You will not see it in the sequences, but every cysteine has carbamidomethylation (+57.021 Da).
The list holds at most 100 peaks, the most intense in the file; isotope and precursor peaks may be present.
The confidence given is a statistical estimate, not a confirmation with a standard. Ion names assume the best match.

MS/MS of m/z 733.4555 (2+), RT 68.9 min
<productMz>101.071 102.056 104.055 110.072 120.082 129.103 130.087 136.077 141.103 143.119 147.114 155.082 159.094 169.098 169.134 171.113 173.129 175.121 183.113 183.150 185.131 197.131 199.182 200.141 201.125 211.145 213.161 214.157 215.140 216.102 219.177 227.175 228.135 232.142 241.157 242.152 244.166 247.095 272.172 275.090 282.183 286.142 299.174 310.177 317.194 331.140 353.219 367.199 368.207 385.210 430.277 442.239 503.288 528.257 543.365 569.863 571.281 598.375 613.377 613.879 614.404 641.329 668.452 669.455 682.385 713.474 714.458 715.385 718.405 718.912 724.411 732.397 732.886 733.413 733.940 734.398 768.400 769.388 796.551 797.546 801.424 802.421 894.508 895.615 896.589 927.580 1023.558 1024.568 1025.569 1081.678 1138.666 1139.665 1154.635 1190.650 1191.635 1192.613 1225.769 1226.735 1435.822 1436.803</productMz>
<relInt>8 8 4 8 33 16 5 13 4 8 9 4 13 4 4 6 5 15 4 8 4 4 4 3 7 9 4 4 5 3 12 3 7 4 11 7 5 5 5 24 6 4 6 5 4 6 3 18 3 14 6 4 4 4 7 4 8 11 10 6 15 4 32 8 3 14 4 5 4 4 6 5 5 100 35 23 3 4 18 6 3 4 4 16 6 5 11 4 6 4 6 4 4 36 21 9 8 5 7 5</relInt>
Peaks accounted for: 159.094 [immonium W], 175.121 [y(1)+], 213.161 [a(2)+], 232.142 [y(2)+], 241.157 [b(2)+], 310.177 [b(3)-H2O+], 331.140 [int(SGW)], 367.199 [b(4)-H2O+], 368.207 [b(4)-H2O+ iso1], 385.210 [b(4)+], 569.863 [y(10)++], 613.377 [y(11)++], 613.879 [y(11)++ iso1], 668.452 [y(6)+], 669.455 [y(6)+ iso1], 796.551 [y(7)+], 895.615 [y(8)+], 1225.769 [y(11)+]
Match: [+27.9949]-LVSGWVKPIIIGR (confidence 85%) / another sequence or form (confidence 15%)
PTMs: formylation on the N-terminus | Elemental formula: C70H116N18O16 | Calculated mass: 1464.8817 Da | Intensity explained: 21% | Cleavages seen: 8 of 12 | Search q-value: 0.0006 | From protein: Isocitrate dehydrogenase [NADP] cytoplasmic (IDH1, O75874) | Position in protein: 120-132 | Neutral mass: 1464.896 Da | Residues the ladder does not order: L1-V2, P8-I11

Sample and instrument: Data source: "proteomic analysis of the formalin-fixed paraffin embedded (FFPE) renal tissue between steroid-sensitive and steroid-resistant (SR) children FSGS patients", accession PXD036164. Source organism: Homo sapiens. Conditions of this sample: material: kidney biopsy, formalin-fixed paraffin-embedded; clinical group: focal segmental glomerulosclerosis (children). The enzyme used for digestion was trypsin. Instrument: Q Exactive HF (fragmentation by HCD).